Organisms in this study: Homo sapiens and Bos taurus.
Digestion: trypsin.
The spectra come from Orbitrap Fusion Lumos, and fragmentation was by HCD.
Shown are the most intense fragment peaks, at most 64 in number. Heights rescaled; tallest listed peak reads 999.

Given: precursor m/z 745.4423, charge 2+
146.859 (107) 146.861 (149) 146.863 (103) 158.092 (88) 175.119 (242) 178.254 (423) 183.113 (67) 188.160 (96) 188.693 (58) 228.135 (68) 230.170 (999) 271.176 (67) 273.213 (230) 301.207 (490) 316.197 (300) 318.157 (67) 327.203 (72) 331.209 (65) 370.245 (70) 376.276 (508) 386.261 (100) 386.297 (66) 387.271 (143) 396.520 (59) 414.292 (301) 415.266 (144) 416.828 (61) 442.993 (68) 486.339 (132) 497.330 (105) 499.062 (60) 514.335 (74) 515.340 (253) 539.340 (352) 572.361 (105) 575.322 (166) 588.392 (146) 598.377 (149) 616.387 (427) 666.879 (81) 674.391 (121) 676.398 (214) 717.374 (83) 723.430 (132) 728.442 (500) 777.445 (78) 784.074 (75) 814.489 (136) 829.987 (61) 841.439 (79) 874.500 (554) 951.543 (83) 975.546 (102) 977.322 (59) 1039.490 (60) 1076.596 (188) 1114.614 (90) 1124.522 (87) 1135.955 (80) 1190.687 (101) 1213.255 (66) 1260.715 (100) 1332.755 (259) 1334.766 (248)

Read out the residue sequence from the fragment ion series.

Precursor neutral mass is 1488.870 Da (m/z 745.4423, charge state 2+).

y ladder from the C-terminus, baseline water + proton = 19.018:
y1 376.276: +357.258 = K(+229.16)
y2 539.340: +163.064 = Y
y3 676.398: +137.058 = H
y4 777.445: +101.047 = T
y5 874.500: +97.055 = P
y6 975.546: +101.046 = T
y7 1076.596: +101.050 = T
Final y -> MH+: 413.28 = a gap that may be A + L/I, after taking off the terminal +229.16 (this step gives no order)

b series, read from the N-terminus, starting from a proton (1.007):
b1 301.207: +300.200 = A with the terminal +229.16
b2 414.292: +113.085 = L/I
b3 515.340: +101.048 = T
b4 616.387: +101.047 = T
b6 814.489: +198.102 = a gap that may be P + T (this step gives no order)
b7 951.543: +137.054 = H
b8 1114.614: +163.071 = Y
The gap from the last b ion to the whole peptide (MH+, less water) is 357.25, which corresponds to K(+229.16)

Calculated mass 1488.871 Da; matched peptide (tmt)-ALTTPTHYK(tmt). The masses do not tell L from I, so that choice is not read from the ladders.

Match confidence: very strong, 99%
Labelled peaks: 230.17 cleaved tag | 874.50 y5 | 376.28 y1 | 301.21 b1 | 616.39 b4 | 539.34 y2 | 414.29 b2 | 515.34 b3 | 273.21 a1 | 676.40 y3 | 1076.60 y7 | 598.38 b4-H2O | 588.39 a4 | 814.49 b6 | 497.33 b3-H2O | 975.55 y6 | 1114.61 b8 | 951.54 b7 | 777.45 y4 | 386.30 a2